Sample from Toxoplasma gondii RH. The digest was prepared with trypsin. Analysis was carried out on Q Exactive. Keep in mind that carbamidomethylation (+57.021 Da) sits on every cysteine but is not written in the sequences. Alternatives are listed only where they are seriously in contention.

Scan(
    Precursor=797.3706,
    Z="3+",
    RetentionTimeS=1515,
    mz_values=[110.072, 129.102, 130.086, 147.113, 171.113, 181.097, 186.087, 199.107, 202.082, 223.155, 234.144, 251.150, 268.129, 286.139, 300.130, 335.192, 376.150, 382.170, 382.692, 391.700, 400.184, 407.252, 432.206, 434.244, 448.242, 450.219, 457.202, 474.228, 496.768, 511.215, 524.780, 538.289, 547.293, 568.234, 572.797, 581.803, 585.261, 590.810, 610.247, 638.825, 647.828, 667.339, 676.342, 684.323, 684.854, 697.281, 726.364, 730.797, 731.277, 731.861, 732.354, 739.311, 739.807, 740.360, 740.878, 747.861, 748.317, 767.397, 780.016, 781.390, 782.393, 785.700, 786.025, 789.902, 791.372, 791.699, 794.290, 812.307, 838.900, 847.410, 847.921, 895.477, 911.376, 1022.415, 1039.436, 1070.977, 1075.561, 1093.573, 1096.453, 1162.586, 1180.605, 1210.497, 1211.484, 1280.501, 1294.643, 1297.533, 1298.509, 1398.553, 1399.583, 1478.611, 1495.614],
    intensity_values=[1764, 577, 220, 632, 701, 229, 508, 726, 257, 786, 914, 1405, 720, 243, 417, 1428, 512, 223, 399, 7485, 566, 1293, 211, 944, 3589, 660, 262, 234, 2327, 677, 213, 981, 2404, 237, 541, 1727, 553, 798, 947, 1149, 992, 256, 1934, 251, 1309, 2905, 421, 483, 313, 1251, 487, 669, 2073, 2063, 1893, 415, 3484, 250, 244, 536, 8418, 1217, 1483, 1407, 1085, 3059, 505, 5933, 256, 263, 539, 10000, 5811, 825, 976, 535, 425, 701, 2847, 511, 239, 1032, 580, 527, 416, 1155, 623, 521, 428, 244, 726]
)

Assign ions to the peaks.
110.072 -> imm. H; 129.102 -> y1-H2O+; 130.086 -> y1-NH3+; 147.113 -> y1+; 171.113 -> int PT-CO; 181.097 -> int PT-H2O; 186.087 -> int GQ; 199.107 -> int PT; 202.082 -> int SN; 223.155 -> a2+; 234.144 -> y2+; 251.150 -> b2+; 268.129 -> int PTS-H2O; 286.139 -> int PTS; 300.130 -> int NGQ; 335.192 -> y3+; 376.150 -> int PYD; 382.692 -> b6-H2O++; 391.700 -> b6++; 400.184 -> int PTSN; 407.252 -> b3+; 432.206 -> y4-H2O+; 448.242 -> b7++; 450.219 -> y4+; 457.202 -> int PTSNG; 496.768 -> b8++; 511.215 -> y9-H2O++; 538.289 -> b9-H2O++; 547.293 -> b9++; 581.803 -> b10-H2O++; 585.261 -> int PTSNGQ; 590.810 -> b10++; 610.247 -> y5+; 638.825 -> b11-H2O++; 647.828 -> b11++; 667.339 -> b12-H2O++; 676.342 -> b12++; 697.281 -> y6+; 731.861 -> b13-NH3++; 739.311 -> y14-H2O++; 739.807 -> y14-NH3++; 740.360 -> b13++; 748.317 -> y14++; 781.390 -> b14-NH3++; 782.393 -> b6+; 789.902 -> b14++; 791.372 -> prec-H2O+++; 791.699 -> prec-NH3+++; 794.290 -> y7-H2O+; 812.307 -> y7+; 838.900 -> b15-NH3++; 847.410 -> b15++; 895.477 -> b7+; 911.376 -> y8+; 1022.415 -> y9-NH3+; 1039.436 -> y9+; 1075.561 -> b9-H2O+; 1093.573 -> b9+; 1096.453 -> y10+; 1162.586 -> b10-H2O+; 1180.605 -> b10+; 1210.497 -> y11+; 1280.501 -> y12-NH3+; 1294.643 -> b11+; 1297.533 -> y12+; 1478.611 -> y14-NH3+; 1495.614 -> y14+

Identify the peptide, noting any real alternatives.
HLRPYDIPTSNGQVDSCDTSK - 0.99

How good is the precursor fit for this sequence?
With a calculated m/z of 797.3729, the error comes to -2.9 ppm.

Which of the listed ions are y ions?
y1, y2, y3, y4, y5, y6, y7, y8, y9, y10, y11, y12 and y14.